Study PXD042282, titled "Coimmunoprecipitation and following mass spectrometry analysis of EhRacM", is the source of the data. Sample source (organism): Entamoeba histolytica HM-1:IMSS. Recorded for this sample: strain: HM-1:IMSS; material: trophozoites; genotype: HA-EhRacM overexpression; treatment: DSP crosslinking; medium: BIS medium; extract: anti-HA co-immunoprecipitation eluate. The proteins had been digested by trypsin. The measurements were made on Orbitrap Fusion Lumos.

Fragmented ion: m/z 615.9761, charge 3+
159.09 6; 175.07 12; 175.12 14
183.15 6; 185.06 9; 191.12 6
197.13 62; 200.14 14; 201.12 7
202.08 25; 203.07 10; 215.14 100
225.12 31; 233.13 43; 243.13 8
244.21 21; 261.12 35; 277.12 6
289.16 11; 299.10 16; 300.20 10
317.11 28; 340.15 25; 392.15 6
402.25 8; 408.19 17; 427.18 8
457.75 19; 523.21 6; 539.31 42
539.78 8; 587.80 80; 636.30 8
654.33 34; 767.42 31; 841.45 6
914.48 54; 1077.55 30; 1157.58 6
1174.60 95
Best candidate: EIDSNIPYFIDHINR (0.99)
Modifications: none
Error: +0.4 ppm
Order not fixed by the main ion series: E1-I2, D3-I6
Interpreted peaks: y(1) = 175.12 | y(2) = 289.16 | y(3) = 402.25 | y(4) = 539.31 | y(5) = 654.33 | y(6) = 767.42 | y(7) = 914.48 | y(7)^2 = 457.75 | y(8) = 1077.55 | y(9) = 1174.60 | y(9)^2 = 587.80 | b(2) = 243.13 | y(9)-NH3 = 1157.58 | b(2)-H2O = 225.12 | b(3)-H2O = 340.15 | b(4)-H2O = 427.18 | a(2) = 215.14 | internal-DS-CO = 175.07 | internal-DS-H2O = 185.06 | internal-SN = 202.08 | internal-DS = 203.07 | internal-PY-CO = 233.13 | internal-PY = 261.12 | internal-DSN-H2O = 299.10 | internal-DSN = 317.11 | internal-PYF = 408.19 | internal-PYFID = 636.30